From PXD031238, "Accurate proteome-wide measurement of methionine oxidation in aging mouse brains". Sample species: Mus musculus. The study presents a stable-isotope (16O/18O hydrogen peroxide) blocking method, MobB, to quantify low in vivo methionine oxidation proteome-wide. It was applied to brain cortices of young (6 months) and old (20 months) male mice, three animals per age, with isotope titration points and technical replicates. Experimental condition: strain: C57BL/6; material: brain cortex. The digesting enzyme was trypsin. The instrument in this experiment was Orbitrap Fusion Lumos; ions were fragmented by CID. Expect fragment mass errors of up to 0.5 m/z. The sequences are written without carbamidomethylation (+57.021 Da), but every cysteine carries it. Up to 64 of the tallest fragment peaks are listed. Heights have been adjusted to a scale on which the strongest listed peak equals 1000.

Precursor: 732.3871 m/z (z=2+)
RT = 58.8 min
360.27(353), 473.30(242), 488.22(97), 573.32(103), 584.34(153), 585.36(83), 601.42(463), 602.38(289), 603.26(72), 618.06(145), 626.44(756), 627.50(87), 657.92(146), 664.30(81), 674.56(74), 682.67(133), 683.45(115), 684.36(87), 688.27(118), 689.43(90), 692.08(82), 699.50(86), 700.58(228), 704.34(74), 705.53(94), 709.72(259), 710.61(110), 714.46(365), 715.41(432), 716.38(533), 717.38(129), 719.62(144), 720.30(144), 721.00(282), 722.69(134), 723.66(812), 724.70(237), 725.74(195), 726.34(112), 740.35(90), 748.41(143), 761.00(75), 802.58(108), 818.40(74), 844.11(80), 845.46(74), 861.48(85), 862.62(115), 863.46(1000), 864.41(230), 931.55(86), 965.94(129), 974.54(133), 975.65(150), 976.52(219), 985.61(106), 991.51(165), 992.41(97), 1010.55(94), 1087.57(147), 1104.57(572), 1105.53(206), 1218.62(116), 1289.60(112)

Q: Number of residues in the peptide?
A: Residues: 12.

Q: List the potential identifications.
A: VLM[Oxidation]QLFNEINAR
Reliability: 99%

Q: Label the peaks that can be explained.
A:
863.46,y7
723.66,precursor-H2O^2
626.44,y10^2
1104.57,y9
716.38,y6
601.42,b5
360.27,y3
602.38,y5
473.30,y4
864.41,y7 isotope
976.52,y8
1105.53,y9 isotope
991.51,b8
584.34,b5-NH3 or y5-H2O
1087.57,b9-NH3 or y9-NH3
748.41,b6
974.54,b8-NH3
717.38,y6 isotope
1218.62,b10
1289.60,b11
573.32,a5
992.41,b8 isotope
488.22,b4
603.26,y5 isotope

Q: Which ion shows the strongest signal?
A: The peak at m/z 863.46 comes from y7, that is, the last 7 residues (FNEINAR), charge 1+.

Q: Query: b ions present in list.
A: b4, b5, b6, b8, b10 and b11.